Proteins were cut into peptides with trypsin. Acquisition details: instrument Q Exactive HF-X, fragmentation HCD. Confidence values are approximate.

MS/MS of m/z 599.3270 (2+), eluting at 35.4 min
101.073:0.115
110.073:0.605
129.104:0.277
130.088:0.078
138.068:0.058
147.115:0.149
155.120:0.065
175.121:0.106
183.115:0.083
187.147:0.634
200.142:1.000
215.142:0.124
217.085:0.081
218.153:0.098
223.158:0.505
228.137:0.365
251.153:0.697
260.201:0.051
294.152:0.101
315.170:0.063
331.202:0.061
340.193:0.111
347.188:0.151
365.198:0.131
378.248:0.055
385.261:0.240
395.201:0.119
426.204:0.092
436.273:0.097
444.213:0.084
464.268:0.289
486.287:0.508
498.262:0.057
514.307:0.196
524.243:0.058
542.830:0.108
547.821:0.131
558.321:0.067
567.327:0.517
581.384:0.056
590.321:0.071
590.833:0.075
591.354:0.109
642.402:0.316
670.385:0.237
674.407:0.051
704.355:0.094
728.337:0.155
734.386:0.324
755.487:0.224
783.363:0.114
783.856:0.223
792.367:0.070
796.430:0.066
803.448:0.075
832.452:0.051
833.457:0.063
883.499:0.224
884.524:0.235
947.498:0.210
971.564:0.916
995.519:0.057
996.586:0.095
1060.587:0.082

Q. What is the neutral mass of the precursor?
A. Neutral mass: 1196.639 Da; formula: (m/z − 1.00728) × 2.

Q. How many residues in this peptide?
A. Its length is 10 residues.

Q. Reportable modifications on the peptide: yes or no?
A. Yes. Mods: oxidation on M9.

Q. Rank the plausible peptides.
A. HLNVPIETM(+15.99)K - 99%

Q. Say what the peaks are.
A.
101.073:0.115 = ?
110.073:0.605 = immonium H
129.104:0.277 = y1-H2O
130.088:0.078 = y1-NH3
138.068:0.058 = ?
147.115:0.149 = y1
155.120:0.065 = ?
175.121:0.106 = ?
183.115:0.083 = ?
187.147:0.634 = ?
200.142:1.000 = ?
215.142:0.124 = ?
217.085:0.081 = ?
218.153:0.098 = ?
223.158:0.505 = a2
228.137:0.365 = ?
251.153:0.697 = b2
260.201:0.051 = ?
294.152:0.101 = y2
315.170:0.063 = ?
331.202:0.061 = y3-CH4SO
340.193:0.111 = internal-PIE
347.188:0.151 = b3-H2O
365.198:0.131 = b3
378.248:0.055 = ?
385.261:0.240 = ?
395.201:0.119 = y3
426.204:0.092 = ?
436.273:0.097 = a4
444.213:0.084 = ?
464.268:0.289 = b4
486.287:0.508 = ?
498.262:0.057 = ?
514.307:0.196 = ?
524.243:0.058 = y4
542.830:0.108 = ?
547.821:0.131 = ?
558.321:0.067 = ?
567.327:0.517 = prec-CH4SO++
581.384:0.056 = ?
590.321:0.071 = prec-H2O++
590.833:0.075 = ?
591.354:0.109 = ?
642.402:0.316 = ?
670.385:0.237 = y6-CH4SO
674.407:0.051 = b6
704.355:0.094 = ?
728.337:0.155 = ?
734.386:0.324 = y6
755.487:0.224 = ?
783.363:0.114 = ?
783.856:0.223 = ?
792.367:0.070 = ?
796.430:0.066 = ?
803.448:0.075 = b7
832.452:0.051 = ?
833.457:0.063 = y7
883.499:0.224 = y8-CH4SO
884.524:0.235 = ?
947.498:0.210 = y8
971.564:0.916 = ?
995.519:0.057 = ?
996.586:0.095 = y9-CH4SO
1060.587:0.082 = y9

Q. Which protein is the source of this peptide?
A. Aminopeptidase (KII88_09080, A0AB35G1J1, Leuconostoc gelidum), residues 293 to 302; number of other genes with the same peptide: 2.